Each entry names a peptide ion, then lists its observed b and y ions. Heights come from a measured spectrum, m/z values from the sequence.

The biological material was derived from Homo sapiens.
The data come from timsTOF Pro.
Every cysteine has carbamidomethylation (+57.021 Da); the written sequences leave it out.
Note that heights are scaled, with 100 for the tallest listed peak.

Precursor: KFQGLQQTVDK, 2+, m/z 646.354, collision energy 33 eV
262.140 100 y2
276.171 99 b2
361.208 74 y3
462.256 54 y4
574.335 65 b5
590.314 59 y5
702.393 29 b6
718.373 78 y6
830.452 89 b7
831.457 58 y7
888.479 75 y8
931.500 90 b8
1016.537 8 y9
1145.595 69 b10
1163.605 47 y10

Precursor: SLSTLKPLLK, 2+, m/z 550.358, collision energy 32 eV
201.123 46 b2
260.197 33 y2
470.334 100 y4
502.287 49 b5
598.429 84 y5
711.513 43 y6
812.560 36 y7
840.519 36 b8
899.592 44 y8
953.603 29 b9

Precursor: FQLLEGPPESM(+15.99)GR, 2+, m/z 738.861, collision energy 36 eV
276.134 23 b2
389.218 90 b3
466.208 56 y4
502.302 37 b4
631.345 41 b5
688.366 28 b6
692.303 66 y6
785.419 22 b7
789.356 48 y7
846.377 100 y8
975.420 16 y9
1088.504 32 y10
1201.588 32 y11
1302.604 20 b12

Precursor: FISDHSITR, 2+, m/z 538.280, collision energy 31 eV
276.167 25 y2
389.251 20 y3
476.283 36 y4
600.278 13 b5
613.342 76 y5
728.369 33 y6
800.394 15 b7
815.401 100 y7
928.485 22 y8

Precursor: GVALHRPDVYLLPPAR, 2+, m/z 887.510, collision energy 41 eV
553.346 82 y5
634.378 100 b6
846.458 75 b8
928.561 61 y8
1043.588 46 y9
1108.590 13 b10
1140.641 59 y10

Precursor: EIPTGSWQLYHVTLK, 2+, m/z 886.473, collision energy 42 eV
361.245 48 y3
441.234 44 b4
460.313 37 y4
498.256 22 b5
585.288 32 b6
597.372 100 y5
760.435 57 y6
771.367 69 b7
873.519 26 y7
899.426 33 b8
1001.578 34 y8
1175.573 22 b10
1187.657 34 y9
1274.689 16 y10
1312.632 22 b11
1331.711 9 y11
1432.758 11 y12
1529.811 11 y13

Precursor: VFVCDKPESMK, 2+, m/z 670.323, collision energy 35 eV
247.144 78 b2
494.228 36 y4
591.281 59 y5
621.270 77 b5
719.376 38 y6
834.403 36 y7
975.460 60 b8
994.433 100 y8
1093.502 59 y9

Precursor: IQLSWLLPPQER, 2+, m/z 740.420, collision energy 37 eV
355.234 52 b3
626.326 97 y5
628.345 100 b5
739.410 49 y6
741.429 29 b6
852.494 33 y7
854.513 36 b7
1038.573 25 y8
1238.689 25 y10

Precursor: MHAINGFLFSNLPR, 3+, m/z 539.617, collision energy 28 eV
385.256 87 y3
499.299 57 y4
586.331 100 y5
624.292 37 b6
733.399 34 y6
743.402 25 y13++
771.361 33 b7
846.483 25 y7
884.445 51 b8

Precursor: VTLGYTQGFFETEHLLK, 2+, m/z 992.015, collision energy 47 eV
371.229 100 b4
510.340 89 y4
635.340 62 b6
740.430 65 y6
763.398 67 b7
1016.541 76 y8
1163.609 78 y9
1220.631 69 y10
1348.690 61 y11
1449.737 43 y12

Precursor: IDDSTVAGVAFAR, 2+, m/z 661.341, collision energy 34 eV
246.156 100 y2
344.145 76 b3
431.177 66 b4
464.262 81 y4
563.330 46 y5
620.352 43 y6
691.389 56 y7
790.457 54 y8
891.505 57 y9
1093.564 26 y11

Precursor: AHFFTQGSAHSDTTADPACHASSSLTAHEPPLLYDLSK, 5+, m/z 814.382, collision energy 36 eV
356.172 36 b3
462.256 31 y4
503.240 27 b4
523.300 28 y9++
586.268 27 b11++
625.319 19 y5
656.351 33 y11++
691.869 22 y12++
732.346 24 b6
738.403 14 y6
837.861 100 b16++
842.451 28 y15++
929.483 33 y17++
947.437 15 b9
948.540 34 y8
965.002 31 y18++
1033.531 25 y19++
1045.593 38 y9
1084.496 11 b10
1113.547 21 y20++
1174.635 19 y10
1197.592 36 y22++
1343.583 43 b26++
1596.749 17 y30++